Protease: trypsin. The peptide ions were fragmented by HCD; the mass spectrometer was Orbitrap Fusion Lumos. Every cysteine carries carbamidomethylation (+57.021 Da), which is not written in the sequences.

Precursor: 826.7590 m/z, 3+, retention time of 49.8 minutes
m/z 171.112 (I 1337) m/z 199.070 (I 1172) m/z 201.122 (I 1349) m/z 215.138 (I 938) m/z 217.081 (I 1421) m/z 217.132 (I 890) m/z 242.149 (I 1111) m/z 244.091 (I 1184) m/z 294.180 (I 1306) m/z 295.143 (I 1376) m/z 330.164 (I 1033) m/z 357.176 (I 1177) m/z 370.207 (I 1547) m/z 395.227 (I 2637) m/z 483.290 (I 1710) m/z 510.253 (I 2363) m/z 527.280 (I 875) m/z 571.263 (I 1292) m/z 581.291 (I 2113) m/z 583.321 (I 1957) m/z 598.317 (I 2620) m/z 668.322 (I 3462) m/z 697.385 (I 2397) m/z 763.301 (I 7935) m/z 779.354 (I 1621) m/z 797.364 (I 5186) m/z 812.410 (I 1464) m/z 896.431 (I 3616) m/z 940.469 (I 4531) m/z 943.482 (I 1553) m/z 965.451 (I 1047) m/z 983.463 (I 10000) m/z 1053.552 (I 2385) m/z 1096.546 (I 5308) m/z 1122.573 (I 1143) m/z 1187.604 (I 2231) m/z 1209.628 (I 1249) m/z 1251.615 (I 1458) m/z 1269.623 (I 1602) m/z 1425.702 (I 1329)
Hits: {"VAAQLDVDQISEIISVESADTFK": "99%"}
Mods: none
Formula: C108H176N26O40
Explained intensity: 79%
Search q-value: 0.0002
Order not shown by the fragments: V1-A2, S11-E12, F22-K23
Fragment ions:
  171.112 b2
  199.070 internal-SE-H2O
  201.122 internal-IS
  217.081 internal-SE
  242.149 b3
  244.091 internal-DQ
  294.180 y2
  330.164 internal-ISE
  357.176 internal-QLD
  370.207 b4
  395.227 y3
  483.290 b5
  510.253 y4
  581.291 y5
  598.317 b6
  668.322 y6
  697.385 b7
  779.354 y7-H2O
  797.364 y7
  812.410 b8
  896.431 y8
  940.469 b9
  965.451 y9-H2O
  983.463 y9
  1053.552 b10
  1096.546 y10
  1122.573 b11-H2O
  1209.628 y11
  1251.615 b12-H2O
  1269.623 b12
  1425.702 y13